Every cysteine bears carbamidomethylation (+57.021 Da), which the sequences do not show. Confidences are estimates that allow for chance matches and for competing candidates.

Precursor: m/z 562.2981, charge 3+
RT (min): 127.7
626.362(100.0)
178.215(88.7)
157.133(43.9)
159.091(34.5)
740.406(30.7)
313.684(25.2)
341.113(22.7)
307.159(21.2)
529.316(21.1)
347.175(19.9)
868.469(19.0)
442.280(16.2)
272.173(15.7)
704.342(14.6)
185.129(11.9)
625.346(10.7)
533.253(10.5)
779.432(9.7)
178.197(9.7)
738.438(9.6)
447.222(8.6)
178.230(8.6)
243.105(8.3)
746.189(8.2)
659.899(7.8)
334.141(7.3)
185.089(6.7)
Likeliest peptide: ALWDFALQNPSAVPR
Confidence in the match: confident
Competing matches: n/a
Modified residues: none
Calculated mass: 1683.8733 Da
Error: -0.5 ppm
Intensity explained: 59%
Bond coverage: 8 of 14
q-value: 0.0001
Precursor neutral mass: 1683.872 Da
Ion assignments: 157.133 is a2, 159.091 is Imm-W, 185.129 is b2, 272.173 is y2, 313.684 is y6++, 334.141 is internal-DFA, 442.280 is y4, 447.222 is internal-DFAL, 529.316 is y5, 626.362 is y6, 704.342 is b6, 740.406 is y7, 868.469 is y8

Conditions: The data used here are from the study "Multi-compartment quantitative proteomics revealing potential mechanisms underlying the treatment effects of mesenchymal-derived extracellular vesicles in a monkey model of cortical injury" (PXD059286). The sample is from Macaca mulatta. Sample details: material: depleted plasma; health: cortical injury of primary motor cortex; time: 14 days after injury (before second infusion). For digestion, trypsin was used. Instrument used: Orbitrap Fusion Lumos. Fragmentation used: HCD.